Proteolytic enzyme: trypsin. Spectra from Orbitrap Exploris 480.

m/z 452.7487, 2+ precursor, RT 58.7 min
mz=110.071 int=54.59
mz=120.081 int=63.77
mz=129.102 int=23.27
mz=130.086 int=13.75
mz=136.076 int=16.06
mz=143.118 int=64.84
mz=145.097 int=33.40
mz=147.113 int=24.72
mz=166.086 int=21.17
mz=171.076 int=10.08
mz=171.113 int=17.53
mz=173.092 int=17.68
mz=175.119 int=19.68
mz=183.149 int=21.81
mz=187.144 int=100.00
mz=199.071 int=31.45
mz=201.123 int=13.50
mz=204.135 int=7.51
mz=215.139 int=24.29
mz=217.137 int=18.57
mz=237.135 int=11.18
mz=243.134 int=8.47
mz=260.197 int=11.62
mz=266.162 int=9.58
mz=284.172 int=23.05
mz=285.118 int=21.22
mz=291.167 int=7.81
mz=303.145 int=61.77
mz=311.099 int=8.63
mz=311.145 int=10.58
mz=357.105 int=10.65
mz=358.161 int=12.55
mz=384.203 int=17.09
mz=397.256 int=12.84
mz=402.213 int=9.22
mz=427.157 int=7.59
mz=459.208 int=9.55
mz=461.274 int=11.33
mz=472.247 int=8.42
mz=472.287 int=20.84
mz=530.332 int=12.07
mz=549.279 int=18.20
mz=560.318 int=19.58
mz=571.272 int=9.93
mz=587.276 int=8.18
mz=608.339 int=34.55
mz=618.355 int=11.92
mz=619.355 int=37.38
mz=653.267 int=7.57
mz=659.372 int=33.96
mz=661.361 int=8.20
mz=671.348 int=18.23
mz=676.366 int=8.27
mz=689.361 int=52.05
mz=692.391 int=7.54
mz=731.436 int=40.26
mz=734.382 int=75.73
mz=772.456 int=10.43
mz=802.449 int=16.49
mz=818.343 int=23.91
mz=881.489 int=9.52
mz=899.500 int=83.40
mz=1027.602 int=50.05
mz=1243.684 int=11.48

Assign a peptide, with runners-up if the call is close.
GLDFSPIR
Conf.: 0.95
Runners-up: none found

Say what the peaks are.
| m/z | ion |
|---|---|
| 734.382 | y6 |
| 143.118 | a2 |
| 120.081 | Imm-F |
| 619.355 | y5 |
| 472.287 | y4 |
| 175.119 | y1 |
| 171.113 | b2 |